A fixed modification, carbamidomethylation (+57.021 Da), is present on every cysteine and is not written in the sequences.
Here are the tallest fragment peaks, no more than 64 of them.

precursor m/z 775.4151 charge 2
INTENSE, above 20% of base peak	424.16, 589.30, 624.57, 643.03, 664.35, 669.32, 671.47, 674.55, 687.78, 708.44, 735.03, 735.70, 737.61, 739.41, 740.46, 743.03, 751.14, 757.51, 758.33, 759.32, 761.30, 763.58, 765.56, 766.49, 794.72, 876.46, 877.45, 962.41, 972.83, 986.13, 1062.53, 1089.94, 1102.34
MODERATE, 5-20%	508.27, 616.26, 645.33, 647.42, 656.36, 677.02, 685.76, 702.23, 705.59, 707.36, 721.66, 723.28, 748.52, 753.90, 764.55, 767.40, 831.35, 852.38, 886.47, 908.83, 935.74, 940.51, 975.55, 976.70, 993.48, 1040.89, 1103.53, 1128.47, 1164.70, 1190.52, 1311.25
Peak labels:
766.49 precursor-H2O^2+
763.58 y7
674.55 b6
664.35 y6
1062.53 y10
876.46 y8
656.36 b6-H2O
702.23 y13^2+
764.55 y7 iso1
886.47 b8
1190.52 y11
975.55 y9
ID: FLVQSVIVSDEASR
Assignment confidence: 99%
Formula: C68H112N18O23
Precursor mass error: +0.6 ppm
Intensity explained: 23%
Backbone bonds with an ion: 7 of 13
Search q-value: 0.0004
Source protein: MSP domain-containing protein (KP509_22G049200, A0A8T2S7R6)
Organism: Ceratopteris richardii
Neutral mass: 1548.816 Da

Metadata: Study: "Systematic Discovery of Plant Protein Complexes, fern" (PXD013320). Organism(s): Ceratopteris richardii. Native protein complexes of fern (Ceratopteris richardii) frond extract were separated by size exclusion chromatography to profile co-fractionating proteins. Runs are consecutive fractions of a single separation, with no treatment comparison. The sample: run type: fraction series; material: frond extract; extract: native extract, size exclusion chromatography. Digestion protease: trypsin. Spectrometer: Orbitrap Fusion. Fragment m/z values are accurate only to about 0.5.